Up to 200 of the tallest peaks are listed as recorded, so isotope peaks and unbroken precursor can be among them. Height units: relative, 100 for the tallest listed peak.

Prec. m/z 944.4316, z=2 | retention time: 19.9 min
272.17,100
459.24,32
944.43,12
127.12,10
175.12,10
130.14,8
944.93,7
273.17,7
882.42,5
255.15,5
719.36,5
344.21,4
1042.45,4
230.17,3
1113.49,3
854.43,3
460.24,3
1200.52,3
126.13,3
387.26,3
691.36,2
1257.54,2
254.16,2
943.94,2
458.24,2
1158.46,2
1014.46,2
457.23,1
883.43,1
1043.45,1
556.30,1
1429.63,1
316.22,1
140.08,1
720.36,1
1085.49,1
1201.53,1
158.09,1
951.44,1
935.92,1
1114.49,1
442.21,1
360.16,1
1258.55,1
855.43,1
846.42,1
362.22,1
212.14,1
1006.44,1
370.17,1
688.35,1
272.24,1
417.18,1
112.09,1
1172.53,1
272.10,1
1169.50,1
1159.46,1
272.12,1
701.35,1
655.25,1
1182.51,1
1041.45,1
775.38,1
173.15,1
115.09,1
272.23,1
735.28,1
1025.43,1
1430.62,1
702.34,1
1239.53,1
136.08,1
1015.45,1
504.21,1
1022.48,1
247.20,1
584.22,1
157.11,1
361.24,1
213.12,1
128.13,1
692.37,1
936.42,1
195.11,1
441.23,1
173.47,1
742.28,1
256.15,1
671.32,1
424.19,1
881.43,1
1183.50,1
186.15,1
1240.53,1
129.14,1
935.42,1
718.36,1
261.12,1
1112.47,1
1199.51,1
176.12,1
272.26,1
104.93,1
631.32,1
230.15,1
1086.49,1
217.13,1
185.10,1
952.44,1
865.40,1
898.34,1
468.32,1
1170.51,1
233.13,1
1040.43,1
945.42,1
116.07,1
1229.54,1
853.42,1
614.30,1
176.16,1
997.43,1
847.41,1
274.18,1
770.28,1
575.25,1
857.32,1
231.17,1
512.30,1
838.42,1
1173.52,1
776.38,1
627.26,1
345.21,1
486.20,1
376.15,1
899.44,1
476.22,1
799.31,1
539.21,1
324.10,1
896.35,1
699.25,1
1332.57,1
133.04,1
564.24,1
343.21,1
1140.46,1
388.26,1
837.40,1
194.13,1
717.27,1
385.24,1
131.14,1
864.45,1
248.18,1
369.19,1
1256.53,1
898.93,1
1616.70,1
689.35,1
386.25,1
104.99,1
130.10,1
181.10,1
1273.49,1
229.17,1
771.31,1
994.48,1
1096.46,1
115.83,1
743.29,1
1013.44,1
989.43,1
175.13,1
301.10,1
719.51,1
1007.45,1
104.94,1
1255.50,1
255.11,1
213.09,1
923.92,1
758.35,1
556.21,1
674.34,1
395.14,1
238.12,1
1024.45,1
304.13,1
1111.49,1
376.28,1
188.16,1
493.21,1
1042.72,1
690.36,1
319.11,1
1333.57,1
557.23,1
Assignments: imm R-NH3 at 112.09 | tag reporter at 126.13 | tag reporter at 127.12 | tag reporter at 128.13 | tag reporter at 129.14 | tag reporter at 130.14 | tag reporter at 131.14 | imm C(cam) at 133.04 | imm Y at 136.08 | y1-H2O at 157.11 | y1-NH3 at 158.09 | y1 at 175.12 | y1 isotope at 176.12 | int(DP) at 213.09 | intact tag at 230.17 | intact tag isotope at 231.17 | int(PY-CO) at 233.13 | y2-H2O at 254.16 | y2-NH3 at 255.15 | y2-NH3 isotope at 256.15 | int(PY) at 261.12 | y2 at 272.17 | int(C(cam)AS-H2O) at 301.10 | a1 at 316.22 | int(C(cam)AS) at 319.11 | int(YC(cam)) at 324.10 | b1 at 344.21 | b1 isotope at 345.21 | int(PFD) at 360.16 | y3-H2O at 369.19 | y3-NH3 at 370.17 | int(DPY) at 376.15 | int(YC(cam)A) at 395.14 | int(GPFD) at 417.18 | int(PYY) at 424.19 | b2-H2O at 441.23 | b2-NH3 at 442.21 | b2 at 459.24 | b2 isotope at 460.24 | int(DPYY) at 539.21 | b3 at 556.30 | int(PYYC(cam)) at 584.22 | y5-NH3 at 614.30 | y5 at 631.32 | int(PYYC(cam)A) at 655.25 | y6-NH3 at 671.32 | y6 at 688.35 | y6 isotope at 689.35 | a4 at 691.36 | a4 isotope at 692.37 | b4-H2O at 701.35 | b4-NH3 at 702.34 | b4 at 719.36 | b4 isotope at 720.36 | y7-NH3 at 758.35 | y7 at 775.38 | y7 isotope at 776.38 | y8 at 846.42 | y8 isotope at 847.41 | a5 at 854.43 | a5 isotope at 855.43 | b5-NH3 at 865.40 | b5 at 882.42 | b5 isotope at 883.43 | parent-H2O^2+ at 935.42 | parent-NH3^2+ at 935.92 | parent-NH3^2+ isotope at 936.42 | parent^2+ at 944.43 | parent^2+ isotope at 944.93 | y9 at 1006.44 | y9 isotope at 1007.45 | a6 at 1014.46 | b6-H2O at 1024.45 | b6-NH3 at 1025.43 | b6 at 1042.45 | b6 isotope at 1043.45 | a7 at 1085.49 | a7 isotope at 1086.49 | b7-NH3 at 1096.46 | b7 at 1113.49 | b7 isotope at 1114.49 | y10 at 1169.50 | y10 isotope at 1170.51 | a8 at 1172.53 | b8-H2O at 1182.51 | b8-H2O isotope at 1183.50 | b8 at 1200.52 | b8 isotope at 1201.53 | a9 at 1229.54 | b9-H2O at 1239.53 | b9-H2O isotope at 1240.53 | b9 at 1257.54 | b9 isotope at 1258.55 | y11 at 1332.57 | y11 isotope at 1333.57 | y12 at 1429.63 | b12 at 1616.70
Top candidate: (tmt)-NDPYYC(cam)ASGPFDPR [0.99]
PTMs: a TMT 6/10/11-plex tag on the N-terminus and carbamidomethylation on C6
Calculated mass: 1886.8460 Da
Mass error: +1.4 ppm
Bonds covered: 11 of 13
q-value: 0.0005
Precursor neutral mass: 1886.849 Da
Order taken from the database: P10-D12

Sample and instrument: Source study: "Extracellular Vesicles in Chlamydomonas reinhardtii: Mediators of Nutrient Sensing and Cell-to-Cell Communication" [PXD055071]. Taxon: Chlamydomonas reinhardtii. Sample details: material: extracellular vesicles from culture medium. Digestion was done with trypsin. The spectra come from Orbitrap Fusion, and fragmentation was by HCD.